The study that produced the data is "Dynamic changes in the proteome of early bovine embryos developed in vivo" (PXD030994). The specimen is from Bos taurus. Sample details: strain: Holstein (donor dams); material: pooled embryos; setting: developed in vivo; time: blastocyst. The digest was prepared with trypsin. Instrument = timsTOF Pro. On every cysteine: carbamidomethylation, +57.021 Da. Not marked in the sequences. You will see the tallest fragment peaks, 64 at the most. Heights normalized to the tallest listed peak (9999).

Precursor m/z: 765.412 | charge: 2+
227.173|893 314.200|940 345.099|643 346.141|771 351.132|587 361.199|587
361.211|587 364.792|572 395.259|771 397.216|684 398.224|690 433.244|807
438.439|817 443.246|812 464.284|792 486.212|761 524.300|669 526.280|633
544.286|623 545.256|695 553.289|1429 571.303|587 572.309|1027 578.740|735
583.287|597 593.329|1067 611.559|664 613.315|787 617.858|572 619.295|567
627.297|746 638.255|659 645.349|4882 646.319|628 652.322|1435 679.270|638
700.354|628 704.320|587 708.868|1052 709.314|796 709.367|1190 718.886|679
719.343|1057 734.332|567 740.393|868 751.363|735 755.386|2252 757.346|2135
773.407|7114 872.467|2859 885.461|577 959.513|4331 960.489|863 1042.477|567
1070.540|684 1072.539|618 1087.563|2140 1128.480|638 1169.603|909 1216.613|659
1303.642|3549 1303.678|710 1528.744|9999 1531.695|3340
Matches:
  LISEQSVQGNLVDK (prob. 0.99)
PTMs: none; Formula: C65H112N18O24; Monoisotopic mass: 1528.8097 Da; Bond coverage: 9 of 13; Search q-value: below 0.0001; From protein: Telomere-associated protein RIF1 (RIF1, E1BCK1); Order not shown by the fragments: G9-L11, V12-K14
Explained peaks: 227.173 (b2); 314.200 (b3); 443.246 (b4); 544.286 (y10^2); 553.289 (b5-H2O); 571.303 (b5); 645.349 (y6); 652.322 (y12^2); 700.354 (y13-NH3^2); 708.868 (y13^2); 709.367 (y13^2 iso1); 773.407 (y7); 872.467 (y8); 885.461 (b8); 959.513 (y9); 1070.540 (y10-NH3); 1087.563 (y10); 1169.603 (b11); 1216.613 (y11); 1303.642 (y12)